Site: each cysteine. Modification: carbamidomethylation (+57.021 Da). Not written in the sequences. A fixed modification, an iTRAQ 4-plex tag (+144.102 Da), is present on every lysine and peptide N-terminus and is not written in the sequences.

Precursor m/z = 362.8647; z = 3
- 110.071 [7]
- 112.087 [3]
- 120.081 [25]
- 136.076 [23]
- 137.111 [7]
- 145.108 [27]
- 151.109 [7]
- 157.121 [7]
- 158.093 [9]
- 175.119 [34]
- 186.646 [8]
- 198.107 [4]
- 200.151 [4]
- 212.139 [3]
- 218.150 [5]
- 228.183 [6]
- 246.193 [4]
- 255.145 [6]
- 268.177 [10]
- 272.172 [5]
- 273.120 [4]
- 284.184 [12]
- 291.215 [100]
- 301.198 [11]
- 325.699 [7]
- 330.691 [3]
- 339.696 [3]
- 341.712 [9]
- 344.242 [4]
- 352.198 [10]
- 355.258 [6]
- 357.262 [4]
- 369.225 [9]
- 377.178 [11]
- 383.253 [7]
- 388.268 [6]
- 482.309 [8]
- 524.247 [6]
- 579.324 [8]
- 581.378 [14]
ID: RVYFSDR (99%)
PTMs: only the fixed ones
Chemical formula: C46[13C]3H75N14[15N]O13
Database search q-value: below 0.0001
Taxon: Mus musculus
Order not shown by the fragments: V2-Y3, S5-D6
Fragment matches: 175.119 [y1] | 145.108 [intact tag] | 120.081 [imm. F] | 136.076 [imm. Y] | 377.178 [y3] | 158.093 [y1-NH3] | 383.253 [b2-NH3] | 151.109 [b1^2+] | 524.247 [y4] | 273.120 [y2-NH3] | 112.087 [imm. R-NH3]

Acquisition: The sample under study is from Mus musculus. Sample details: material: sperm; itraq mix: Cmtm4 knockout and wild type. Digestion was done with trypsin. The instrument was Q Exactive.